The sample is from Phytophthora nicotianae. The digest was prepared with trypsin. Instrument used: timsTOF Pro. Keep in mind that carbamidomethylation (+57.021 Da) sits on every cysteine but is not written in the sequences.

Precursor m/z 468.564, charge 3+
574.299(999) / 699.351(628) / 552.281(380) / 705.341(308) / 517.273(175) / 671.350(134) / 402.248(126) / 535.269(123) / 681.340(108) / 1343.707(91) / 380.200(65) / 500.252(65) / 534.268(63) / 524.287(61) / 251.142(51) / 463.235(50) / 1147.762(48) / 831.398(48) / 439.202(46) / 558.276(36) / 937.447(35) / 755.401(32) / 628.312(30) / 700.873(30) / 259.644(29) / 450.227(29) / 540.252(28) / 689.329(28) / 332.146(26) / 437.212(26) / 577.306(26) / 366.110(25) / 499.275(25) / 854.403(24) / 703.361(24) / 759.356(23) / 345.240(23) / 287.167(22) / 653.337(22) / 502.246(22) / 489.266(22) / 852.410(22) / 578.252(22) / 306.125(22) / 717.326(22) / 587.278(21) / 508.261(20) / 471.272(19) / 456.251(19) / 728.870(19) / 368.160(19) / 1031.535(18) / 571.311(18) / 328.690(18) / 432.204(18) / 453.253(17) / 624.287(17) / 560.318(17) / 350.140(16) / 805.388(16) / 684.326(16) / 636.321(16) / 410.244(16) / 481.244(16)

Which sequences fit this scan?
{"LHETAFMGN[+0.9840]GLGR": 0.99}

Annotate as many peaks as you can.
* 368.160 = internal HET
* 380.200 = b3
* 402.248 = y4
* 463.235 = b4-H2O
* 481.244 = b4
* 500.252 = y5-NH3
* 517.273 = y5
* 524.287 = a5
* 534.268 = b5-H2O
* 552.281 = b5
* 574.299 = y6
* 681.340 = b6-H2O
* 699.351 = b6
* 705.341 = y7
* 852.410 = y8

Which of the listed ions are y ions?
y4, y5, y6, y7 and y8.

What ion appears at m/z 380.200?
The annotation at m/z 380.200 is b3, which stands for the first 3 residues (LHE), charge 1+.

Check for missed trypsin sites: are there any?
Missed cleavages: none.

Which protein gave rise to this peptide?
mitochondrial processing peptidase (L915_07832, W2GXQ1), residues 175 to 187 (other genes whose proteins hold it: 1).